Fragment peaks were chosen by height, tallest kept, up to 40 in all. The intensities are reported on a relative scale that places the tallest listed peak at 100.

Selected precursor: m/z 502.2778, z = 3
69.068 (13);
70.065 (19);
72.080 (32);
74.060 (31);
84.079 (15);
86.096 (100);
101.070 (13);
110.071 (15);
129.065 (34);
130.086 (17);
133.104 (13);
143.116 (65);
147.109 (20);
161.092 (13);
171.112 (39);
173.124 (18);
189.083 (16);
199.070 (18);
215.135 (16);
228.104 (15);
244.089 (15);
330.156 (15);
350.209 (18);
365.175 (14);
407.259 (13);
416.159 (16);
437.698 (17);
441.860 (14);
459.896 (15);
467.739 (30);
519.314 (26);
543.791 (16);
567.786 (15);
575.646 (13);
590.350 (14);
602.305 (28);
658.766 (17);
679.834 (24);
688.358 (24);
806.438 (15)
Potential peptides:
1) GLITSVQDTASSVVK - 90%
Modifications: none; Molecular formula: C64H113N17O24; Monoisotopic mass: 1503.8144 Da; Mass error: -1.9 ppm; Bonds covered: 5 of 14; Measured neutral mass: 1503.812 Da; Order taken from the database: G1-L2, I3-V6, Q7-T9, S11-V14
Peak assignments: {"imm. L/I": 86.096, "a_2": 143.116, "b_2": 171.112, "imm. V": 72.080, "y_1++": 74.060, "y_9++": 467.739, "y_12-H2O++": 602.305, "y_5": 519.314, "y_1-NH3": 130.086, "imm. K-NH3": 84.079, "y_6": 590.350, "imm. Q": 101.070}

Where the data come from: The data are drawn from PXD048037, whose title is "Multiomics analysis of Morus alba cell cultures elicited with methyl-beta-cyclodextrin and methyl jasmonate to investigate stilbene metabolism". Sample species: Morus alba. Recorded for this sample: material: suspension culture cells; extract: total protein, phenol extraction, tryptic digest. Cleaved with trypsin. Fragmentation was carried out by CID, with 6550 iFunnel Q-TOF LC/MS as the instrument.